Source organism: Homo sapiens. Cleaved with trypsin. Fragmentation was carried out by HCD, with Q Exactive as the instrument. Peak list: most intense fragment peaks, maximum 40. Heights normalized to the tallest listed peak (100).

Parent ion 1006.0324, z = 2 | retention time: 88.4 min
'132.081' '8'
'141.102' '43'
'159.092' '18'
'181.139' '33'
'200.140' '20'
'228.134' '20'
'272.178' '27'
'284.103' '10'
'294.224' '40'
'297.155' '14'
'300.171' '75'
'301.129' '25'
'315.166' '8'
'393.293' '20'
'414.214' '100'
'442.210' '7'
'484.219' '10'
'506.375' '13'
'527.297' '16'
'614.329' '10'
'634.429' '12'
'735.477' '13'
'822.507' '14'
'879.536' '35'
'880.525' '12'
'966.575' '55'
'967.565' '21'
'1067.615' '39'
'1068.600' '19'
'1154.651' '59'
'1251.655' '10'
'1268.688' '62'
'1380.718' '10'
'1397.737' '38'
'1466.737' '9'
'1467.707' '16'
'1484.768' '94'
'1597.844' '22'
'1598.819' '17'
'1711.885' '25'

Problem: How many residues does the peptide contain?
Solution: Peptide length = 18 residues.

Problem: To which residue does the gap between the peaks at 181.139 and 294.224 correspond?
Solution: Spacing 113.085 -> leucine or isoleucine (L/I), residue mass 113.084.

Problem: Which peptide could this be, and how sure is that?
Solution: IWNLSENSTSGSTQLVLR(+6), 99%

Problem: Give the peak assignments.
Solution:
mz,ion
159.09,imm(W)
181.14,y_1
200.14,internal-NL-CO
228.13,internal-NL
272.18,a_2
294.22,y_2
297.16,internal-NLS-H2O
300.17,b_2
301.13,internal-WN
315.17,internal-NLS
393.29,y_3
414.21,b_3
506.38,y_4
527.30,b_4
614.33,b_5
634.43,y_5
735.48,y_6
822.51,y_7
879.54,y_8
966.58,y_9
1067.62,y_10
1154.65,y_11
1251.66,y_12-NH3
1268.69,y_12
1380.72,y_13-NH3
1397.74,y_13
1466.74,y_14-H2O
1484.77,y_14
1597.84,y_15
1711.89,y_16